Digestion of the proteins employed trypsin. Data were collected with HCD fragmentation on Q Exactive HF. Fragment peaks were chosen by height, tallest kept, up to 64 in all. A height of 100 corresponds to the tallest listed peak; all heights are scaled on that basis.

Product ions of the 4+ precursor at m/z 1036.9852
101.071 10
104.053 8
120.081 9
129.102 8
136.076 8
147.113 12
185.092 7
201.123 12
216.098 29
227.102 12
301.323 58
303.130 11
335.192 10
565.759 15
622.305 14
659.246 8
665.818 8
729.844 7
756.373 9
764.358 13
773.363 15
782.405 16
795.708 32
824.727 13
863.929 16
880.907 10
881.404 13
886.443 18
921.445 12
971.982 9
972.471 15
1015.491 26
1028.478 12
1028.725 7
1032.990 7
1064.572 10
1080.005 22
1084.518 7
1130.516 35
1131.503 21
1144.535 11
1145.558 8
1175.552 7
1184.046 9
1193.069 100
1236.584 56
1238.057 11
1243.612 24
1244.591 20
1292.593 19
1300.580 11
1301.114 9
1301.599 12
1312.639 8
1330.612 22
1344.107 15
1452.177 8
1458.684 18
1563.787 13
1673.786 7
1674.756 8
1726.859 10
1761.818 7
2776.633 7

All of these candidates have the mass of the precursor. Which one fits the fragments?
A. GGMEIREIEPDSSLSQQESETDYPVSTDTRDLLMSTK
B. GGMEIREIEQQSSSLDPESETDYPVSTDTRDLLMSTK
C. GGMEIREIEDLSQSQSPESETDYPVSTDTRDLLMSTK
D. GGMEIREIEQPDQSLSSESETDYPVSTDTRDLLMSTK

Answer C: GGMEIREIEDLSQSQSPESETDYPVSTDTRDLLMSTK.

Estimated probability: 99%
Peak assignments: 147.113 -> y1, 335.192 -> y3, 1064.572 -> y9, 1563.787 -> y14, 782.405 -> y14^2+, 1726.859 -> y15, 863.929 -> y15^2+, 921.445 -> y16^2+, 971.982 -> y17^2+, 1080.005 -> y19^2+, 1144.535 -> y20^2+, 1193.069 -> y21^2+, 795.708 -> y21^3+, 1236.584 -> y22^2+, 824.727 -> y22^3+, 1300.580 -> y23^2+, 1344.107 -> y24^2+, 773.363 -> b7, 886.443 -> b8, 1015.491 -> b9, 1130.516 -> b10, 565.759 -> b10^2+, 1243.612 -> b11, 622.305 -> b11^2+, 1330.612 -> b12, 665.818 -> b12^2+, 1458.684 -> b13, 729.844 -> b13^2+, 1673.786 -> b15, 880.907 -> b16^2+, 129.102 -> y1-H2O, 1184.046 -> y21-H2O^2+, 1312.639 -> b12-H2O, 764.358 -> b14-H2O^2+, 1028.478 -> b19-H2O^2+, 185.092 -> int. SP, 201.123 -> int. LS, 216.098 -> int. SQ, 227.102 -> int. PE, 303.130 -> int. SQS, 659.246 -> int. PESETD, 101.071 -> immonium Q, 104.053 -> immonium M, 136.076 -> immonium Y, 881.404 -> b16^2+ 13C